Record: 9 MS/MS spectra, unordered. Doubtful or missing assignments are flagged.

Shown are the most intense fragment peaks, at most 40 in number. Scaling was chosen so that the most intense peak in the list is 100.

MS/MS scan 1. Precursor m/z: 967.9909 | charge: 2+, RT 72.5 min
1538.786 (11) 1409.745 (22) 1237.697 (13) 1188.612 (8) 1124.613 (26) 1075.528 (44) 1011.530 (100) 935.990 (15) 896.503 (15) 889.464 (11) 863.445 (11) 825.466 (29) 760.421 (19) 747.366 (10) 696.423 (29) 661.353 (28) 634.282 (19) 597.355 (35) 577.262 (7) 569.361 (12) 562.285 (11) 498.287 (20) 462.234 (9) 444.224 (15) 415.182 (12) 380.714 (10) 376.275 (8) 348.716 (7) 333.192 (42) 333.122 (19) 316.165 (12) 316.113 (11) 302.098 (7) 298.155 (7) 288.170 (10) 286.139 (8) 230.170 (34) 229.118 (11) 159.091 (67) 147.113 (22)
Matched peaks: y1 at 376.275, y5 at 863.445, b3 at 333.122, parent-CH4SO(2+) at 935.990, imm W at 159.091, whole tag at 230.170
Best hit: M[+15.9949]GQVVEADILGDEWK[+229.1629]
Reliability: 30%
Other possibilities: none of these (confidence 70%)

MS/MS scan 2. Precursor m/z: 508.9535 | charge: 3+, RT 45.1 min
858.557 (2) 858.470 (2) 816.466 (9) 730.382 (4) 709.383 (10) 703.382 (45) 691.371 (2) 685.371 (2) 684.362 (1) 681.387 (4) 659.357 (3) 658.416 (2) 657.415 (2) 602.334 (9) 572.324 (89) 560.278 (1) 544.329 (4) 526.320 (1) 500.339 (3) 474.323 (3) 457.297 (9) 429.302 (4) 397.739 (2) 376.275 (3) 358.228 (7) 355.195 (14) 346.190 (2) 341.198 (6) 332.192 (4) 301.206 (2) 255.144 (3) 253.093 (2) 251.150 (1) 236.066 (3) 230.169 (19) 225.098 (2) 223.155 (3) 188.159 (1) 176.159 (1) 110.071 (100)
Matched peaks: y1 at 376.275, y3 at 602.334, y4 at 703.382, y5 at 816.466, b1 at 301.206, b2 at 358.228, b3 at 457.297, b4 at 572.324, b5 at 709.383, b5(2+) at 355.195, y4-H2O at 685.371, b5-H2O at 691.371, b5-H2O(2+) at 346.190, a3 at 429.302, a4 at 544.329, a5 at 681.387, int(HI-CO) at 223.155, int(DH-CO) at 225.098, int(HI) at 251.150, int(DH) at 253.093, imm H at 110.071, whole tag at 230.169
Best hit: [+229.1629]-AGVDHITN[-17.0265]EK[+229.1629]
Reliability: 75%
Other possibilities: none of these (confidence 25%)

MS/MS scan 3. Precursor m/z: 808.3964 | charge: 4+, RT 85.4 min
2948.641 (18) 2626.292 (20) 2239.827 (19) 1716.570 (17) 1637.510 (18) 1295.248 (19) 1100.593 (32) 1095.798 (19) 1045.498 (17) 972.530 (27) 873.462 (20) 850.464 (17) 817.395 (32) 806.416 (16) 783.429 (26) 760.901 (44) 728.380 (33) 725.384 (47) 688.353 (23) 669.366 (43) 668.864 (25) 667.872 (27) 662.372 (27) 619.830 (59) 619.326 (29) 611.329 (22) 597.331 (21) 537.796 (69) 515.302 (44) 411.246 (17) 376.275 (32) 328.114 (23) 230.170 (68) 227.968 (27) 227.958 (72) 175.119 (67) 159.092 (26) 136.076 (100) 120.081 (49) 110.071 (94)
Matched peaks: y1 at 175.119, y3 at 411.246, y5 at 688.353, y6 at 817.395, y8 at 1045.498, b3 at 515.302, b4 at 662.372, b6 at 873.462, b7 at 972.530, b8 at 1100.593, b9(2+) at 619.326, b10(2+) at 668.864, int(PDD) at 328.114, imm H at 110.071, imm F at 120.081, imm Y at 136.076, whole tag at 230.170, b9(2+) iso1 at 619.830, b10(2+) iso1 at 669.366
Best hit: [+229.1629]-GLDFPNVQHVINYDMPDDIENYVHR via the M+1 peak
Reliability: 98%
Other possibilities: none

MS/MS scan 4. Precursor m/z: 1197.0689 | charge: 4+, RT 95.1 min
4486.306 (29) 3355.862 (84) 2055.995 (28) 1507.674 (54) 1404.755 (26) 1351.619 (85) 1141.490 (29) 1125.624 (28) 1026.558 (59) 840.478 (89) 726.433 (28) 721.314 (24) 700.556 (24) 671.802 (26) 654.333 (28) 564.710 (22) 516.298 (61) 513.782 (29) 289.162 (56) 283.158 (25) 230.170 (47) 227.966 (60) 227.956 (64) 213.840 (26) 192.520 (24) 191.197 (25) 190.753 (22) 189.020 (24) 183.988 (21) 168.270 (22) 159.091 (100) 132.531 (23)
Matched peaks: y2 at 289.162, y5 at 654.333, y9 at 1141.490, y11 at 1351.619, b3 at 516.298, b5 at 726.433, b6 at 840.478, b7 at 1026.558, b8 at 1125.624, imm W at 159.091, whole tag at 230.170
Best hit: [+229.1629]-QTGPLNWVNDDNTQLVQIEDSFSMDEQVPLENEDLHDNR via the M+1 peak
Reliability: 50%
Other possibilities: none of these (confidence 50%)

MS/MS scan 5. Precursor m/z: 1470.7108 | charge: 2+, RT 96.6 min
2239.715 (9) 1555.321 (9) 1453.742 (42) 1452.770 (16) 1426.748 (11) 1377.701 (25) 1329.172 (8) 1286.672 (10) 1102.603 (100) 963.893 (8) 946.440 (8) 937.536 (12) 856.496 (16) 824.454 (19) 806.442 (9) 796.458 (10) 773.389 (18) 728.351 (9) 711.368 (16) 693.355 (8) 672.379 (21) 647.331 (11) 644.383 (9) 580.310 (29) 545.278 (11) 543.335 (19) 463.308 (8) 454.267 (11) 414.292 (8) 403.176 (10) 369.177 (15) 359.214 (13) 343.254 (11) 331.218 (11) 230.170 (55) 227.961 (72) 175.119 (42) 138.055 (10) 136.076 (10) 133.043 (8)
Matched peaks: y1 at 175.119, y4 at 580.310, y11 at 1377.701, b1 at 343.254, b2 at 414.292, b3 at 543.335, b4 at 672.379, b6 at 856.496, a4 at 644.383, imm Y at 136.076, whole tag at 230.170
Best hit: [+229.1629]-LAEELAMSEEDDAQEQLIDIYER via the M+1 peak
Reliability: 90%
Other possibilities: none

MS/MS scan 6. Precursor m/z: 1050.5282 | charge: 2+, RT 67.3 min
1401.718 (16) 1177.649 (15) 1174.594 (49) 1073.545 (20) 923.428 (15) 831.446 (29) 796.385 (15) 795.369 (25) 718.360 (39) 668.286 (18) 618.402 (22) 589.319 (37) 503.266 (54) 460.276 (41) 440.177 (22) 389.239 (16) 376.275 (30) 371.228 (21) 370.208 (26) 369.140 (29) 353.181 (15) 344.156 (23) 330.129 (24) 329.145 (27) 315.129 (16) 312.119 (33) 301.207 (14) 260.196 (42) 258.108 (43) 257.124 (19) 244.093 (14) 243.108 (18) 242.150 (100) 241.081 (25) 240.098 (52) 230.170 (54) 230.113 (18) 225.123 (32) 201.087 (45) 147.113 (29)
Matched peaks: none
Best hit: no confident match

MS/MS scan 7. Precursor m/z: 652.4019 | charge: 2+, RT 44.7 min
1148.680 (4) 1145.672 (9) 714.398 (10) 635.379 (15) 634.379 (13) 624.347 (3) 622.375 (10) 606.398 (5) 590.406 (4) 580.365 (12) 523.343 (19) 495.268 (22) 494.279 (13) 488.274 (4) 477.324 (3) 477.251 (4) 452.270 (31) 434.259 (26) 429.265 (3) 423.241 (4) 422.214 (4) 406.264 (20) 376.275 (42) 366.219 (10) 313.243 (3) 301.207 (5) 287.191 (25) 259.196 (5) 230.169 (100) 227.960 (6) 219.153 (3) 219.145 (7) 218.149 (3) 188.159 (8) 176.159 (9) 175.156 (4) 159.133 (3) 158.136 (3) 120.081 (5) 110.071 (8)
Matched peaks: y1 at 376.275, y2 at 477.324, y3 at 590.406, b1 at 301.207, b2 at 429.265, b5 at 714.398, whole tag at 230.169
Best hit: [+229.1629]-AQVAN[+0.9840]LTK[+229.1629]
Reliability: 70%
Other possibilities: none of these (confidence 30%)

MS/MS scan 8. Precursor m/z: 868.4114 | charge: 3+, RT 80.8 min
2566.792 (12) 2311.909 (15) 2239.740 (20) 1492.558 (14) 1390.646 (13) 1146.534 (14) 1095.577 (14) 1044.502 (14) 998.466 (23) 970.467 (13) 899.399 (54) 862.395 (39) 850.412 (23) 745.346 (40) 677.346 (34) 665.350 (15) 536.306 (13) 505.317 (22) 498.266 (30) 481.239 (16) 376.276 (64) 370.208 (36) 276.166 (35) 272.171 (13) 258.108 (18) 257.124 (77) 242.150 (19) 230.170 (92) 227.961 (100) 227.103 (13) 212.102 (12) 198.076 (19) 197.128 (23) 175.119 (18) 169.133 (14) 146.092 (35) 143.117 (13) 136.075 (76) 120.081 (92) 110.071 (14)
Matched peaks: y1 at 175.119, y2 at 276.166, y6 at 745.346, y9 at 1044.502, b5 at 899.399, b6 at 998.466, a6 at 970.467, parent-NH3(3+) at 862.395, imm F at 120.081, imm Y at 136.075, whole tag at 230.170
Best hit: [+229.1629]-FYDEDVFINGEGLEPEQDTR via the M+1 peak
Reliability: 90%
Other possibilities: none

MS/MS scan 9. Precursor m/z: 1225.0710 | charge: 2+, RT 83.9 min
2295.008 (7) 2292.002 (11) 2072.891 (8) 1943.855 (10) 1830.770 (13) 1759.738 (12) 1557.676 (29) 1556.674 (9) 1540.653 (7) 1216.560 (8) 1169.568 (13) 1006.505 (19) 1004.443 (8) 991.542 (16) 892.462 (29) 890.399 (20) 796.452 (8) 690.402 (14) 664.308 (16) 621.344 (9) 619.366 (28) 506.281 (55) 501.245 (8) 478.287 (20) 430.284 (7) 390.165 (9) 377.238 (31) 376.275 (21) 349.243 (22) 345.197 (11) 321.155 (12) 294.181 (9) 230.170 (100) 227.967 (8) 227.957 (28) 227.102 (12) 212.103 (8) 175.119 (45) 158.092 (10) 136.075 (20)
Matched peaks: y1 at 175.119, y3 at 501.245, y4 at 664.308, y6 at 890.399, y7 at 1004.443, y11 at 1557.676, y13 at 1759.738, y14 at 1830.770, y15 at 1943.855, y16 at 2072.891, b1 at 377.238, b2 at 506.281, b3 at 619.366, b4 at 690.402, b6 at 892.462, b7 at 1006.505, b8 at 1169.568, y1-NH3 at 158.092, y2-NH3 at 321.155, y11-NH3 at 1540.653, a1 at 349.243, a2 at 478.287, parent-NH3(2+) at 1216.560, int(NP) at 212.103, int(PE) at 227.102, int(PEY) at 390.165, imm Y at 136.075, whole tag at 230.170
Best hit: [+229.1629]-FELASDNYFQ[+0.9840]NPEYYYR
Reliability: 70%
Other possibilities: [+229.1629]-FELASDNYFQN[+0.9840]PEYYYR (confidence 10%); [+229.1629]-FELASDNYFQNPEYYYR via the M+1 peak (confidence 10%)
Deamidation and a 13C precursor both add about 1 Da.

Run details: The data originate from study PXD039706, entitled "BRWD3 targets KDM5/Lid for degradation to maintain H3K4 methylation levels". Sample species: Drosophila melanogaster. Recorded for this sample: material: embryos; time: 18-24 h after egg laying; extract: anti-HA immunoprecipitation; mixed conditions: BRWD3-HA IP and Oregon-R control IP, 3 replicates each. enzyme=trypsin. Fragmentation by HCD; spectra measured on Orbitrap Fusion.